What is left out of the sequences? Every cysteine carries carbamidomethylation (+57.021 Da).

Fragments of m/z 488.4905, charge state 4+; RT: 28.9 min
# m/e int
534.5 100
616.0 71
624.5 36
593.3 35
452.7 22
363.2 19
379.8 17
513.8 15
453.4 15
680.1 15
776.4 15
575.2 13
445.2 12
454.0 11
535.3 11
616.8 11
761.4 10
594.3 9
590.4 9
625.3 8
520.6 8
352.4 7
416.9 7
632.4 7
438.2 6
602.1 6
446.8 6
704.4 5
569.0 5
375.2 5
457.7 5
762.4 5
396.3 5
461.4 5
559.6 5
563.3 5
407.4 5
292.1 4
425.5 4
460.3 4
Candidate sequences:
- RLQHQQLYYQDDSTR (prob. 99%)
Calculated mass: 1949.9344 Da
Error: -0.8 ppm
Bonds covered: 6 of 14
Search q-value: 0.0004
Assigned peaks: 363.2 = y3, 593.3 = y5, 396.3 = b6^2, 452.7 = b7^2, 534.5 = b8^2, 616.0 = b9^2, 680.1 = b10^2, 575.2 = y5-18, 704.4 = y6-17, 594.3 = y5 13C

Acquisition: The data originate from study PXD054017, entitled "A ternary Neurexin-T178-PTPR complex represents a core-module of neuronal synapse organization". The study's record names Mus musculus and Rattus norvegicus. The proteins had been digested by trypsin. Method used for fragmentation: CID. Fragment m/z values are accurate only to about 0.5.